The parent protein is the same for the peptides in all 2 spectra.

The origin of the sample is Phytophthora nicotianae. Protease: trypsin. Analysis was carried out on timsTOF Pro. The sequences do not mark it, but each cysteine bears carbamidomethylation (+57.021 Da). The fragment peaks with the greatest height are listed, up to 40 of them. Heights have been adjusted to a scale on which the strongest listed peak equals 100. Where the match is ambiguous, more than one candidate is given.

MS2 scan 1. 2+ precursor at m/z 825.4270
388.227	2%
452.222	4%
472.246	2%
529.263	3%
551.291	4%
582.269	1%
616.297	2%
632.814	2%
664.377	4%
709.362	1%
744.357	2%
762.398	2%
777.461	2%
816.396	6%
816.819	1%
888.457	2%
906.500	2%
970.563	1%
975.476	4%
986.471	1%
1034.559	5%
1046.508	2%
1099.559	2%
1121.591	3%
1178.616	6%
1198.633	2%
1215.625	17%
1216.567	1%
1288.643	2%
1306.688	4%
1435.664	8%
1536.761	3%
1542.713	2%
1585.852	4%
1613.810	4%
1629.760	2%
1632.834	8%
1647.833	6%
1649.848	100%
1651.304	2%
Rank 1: LTEQGSGAEILVTGM(+15.99)K - 99%
Assigned peaks:
- y4, 452.222
- b4, 472.246
- b5, 529.263
- y5, 551.291
- b6, 616.297
- y6, 664.377
- y14-18(2+), 709.362
- b8, 744.357
- y7, 777.461
- y8, 906.500
- y10-64, 970.563
- b10, 986.471
- y10, 1034.559
- b11, 1099.559
- y11, 1121.591
- y12, 1178.616
- b12, 1198.633
- y13-18, 1288.643
- y13, 1306.688
- y15, 1536.761
- precursor, 1649.848

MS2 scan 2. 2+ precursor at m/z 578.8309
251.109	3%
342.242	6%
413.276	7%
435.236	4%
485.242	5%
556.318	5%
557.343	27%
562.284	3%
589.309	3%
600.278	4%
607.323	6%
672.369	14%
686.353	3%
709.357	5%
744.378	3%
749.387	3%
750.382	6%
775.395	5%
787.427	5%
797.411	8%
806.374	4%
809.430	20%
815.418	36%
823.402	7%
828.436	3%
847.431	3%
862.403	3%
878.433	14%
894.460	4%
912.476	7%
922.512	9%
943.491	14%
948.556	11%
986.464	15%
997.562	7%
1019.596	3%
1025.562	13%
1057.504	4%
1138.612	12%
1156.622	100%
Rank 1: HAPIHTSAPLL - 99%
Assigned peaks:
- y3, 342.242
- y4, 413.276
- internal PIHTSA, 607.323
- b7, 744.378
- a8, 787.427
- b8-18, 797.411
- b8, 815.418
- b9-18, 894.460
- b9, 912.476
- y9, 948.556
- a10, 997.562
- y10, 1019.596
- b10, 1025.562

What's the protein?
ATP synthase subunit beta (AM587_10013144, W2GK80).

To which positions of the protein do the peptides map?
HAPIHTSAPLL (131-141), LTEQGSGAEILVTGMK (141-156).

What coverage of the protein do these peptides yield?
In residues: 26 of 501, or 5%.